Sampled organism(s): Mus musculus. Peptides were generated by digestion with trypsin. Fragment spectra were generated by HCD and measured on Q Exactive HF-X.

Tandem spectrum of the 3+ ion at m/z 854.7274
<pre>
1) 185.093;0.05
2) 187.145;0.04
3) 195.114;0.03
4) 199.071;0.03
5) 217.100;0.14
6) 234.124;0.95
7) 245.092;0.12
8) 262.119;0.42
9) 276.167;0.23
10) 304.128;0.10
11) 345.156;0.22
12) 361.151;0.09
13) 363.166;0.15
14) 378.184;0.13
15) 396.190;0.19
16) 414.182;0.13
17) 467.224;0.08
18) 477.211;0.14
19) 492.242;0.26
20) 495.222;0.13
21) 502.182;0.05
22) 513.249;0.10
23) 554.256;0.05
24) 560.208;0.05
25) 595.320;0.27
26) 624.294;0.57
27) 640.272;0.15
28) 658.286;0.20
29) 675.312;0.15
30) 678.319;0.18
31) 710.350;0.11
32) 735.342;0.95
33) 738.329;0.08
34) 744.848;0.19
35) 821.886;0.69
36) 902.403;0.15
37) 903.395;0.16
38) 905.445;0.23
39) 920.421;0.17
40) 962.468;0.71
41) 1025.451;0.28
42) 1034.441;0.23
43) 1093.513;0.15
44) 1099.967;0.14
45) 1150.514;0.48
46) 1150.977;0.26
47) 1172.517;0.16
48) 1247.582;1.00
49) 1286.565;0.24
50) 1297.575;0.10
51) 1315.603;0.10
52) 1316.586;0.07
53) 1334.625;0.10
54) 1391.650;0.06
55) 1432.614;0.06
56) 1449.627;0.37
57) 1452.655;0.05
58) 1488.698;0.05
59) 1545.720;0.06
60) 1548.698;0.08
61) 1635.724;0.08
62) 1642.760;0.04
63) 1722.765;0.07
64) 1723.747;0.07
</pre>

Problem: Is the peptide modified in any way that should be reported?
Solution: Modifications to report: none.

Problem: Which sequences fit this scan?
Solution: YSNGPGVSGTPGPGSPGMGAVGWSETR (confidence 0.99)

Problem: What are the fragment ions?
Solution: 1247.582 = y12, 735.342 = y6, 962.468 = y9, 821.886 = y17^2, 624.294 = y12^2, 1150.514 = y11, 492.242 = y4, 276.167 = y2, 905.445 = y8, 658.286 = b7-NH3, 744.848 = y15^2, 396.190 = internal PGPGS, 678.319 = y5, 920.421 = b10, 903.395 = b10-NH3, 675.312 = b7, 902.403 = b10-H2O, 1093.513 = y10, 414.182 = internal PGMGA, 513.249 = internal PGMGAV, 1297.575 = b15-H2O, 1334.625 = y13, 1315.603 = b15, 1316.586 = y13-H2O, 1391.650 = y14, 1545.720 = y16, 185.093 = internal SP, 1452.655 = b17-NH3, 1488.698 = y15, 1642.760 = y17
Likely also present: NFTMDTESSVYNFEGEDYREK, charge 3, m/z 854.36; its peaks: 262.119 = b2, 363.166 = b3, 595.320 = y4, 710.350 = y5, 1025.451 = y8, 1172.517 = y9, 1286.565 = y10, 1449.627 = y11, 1548.698 = y12, 1635.724 = y13, 1722.765 = y14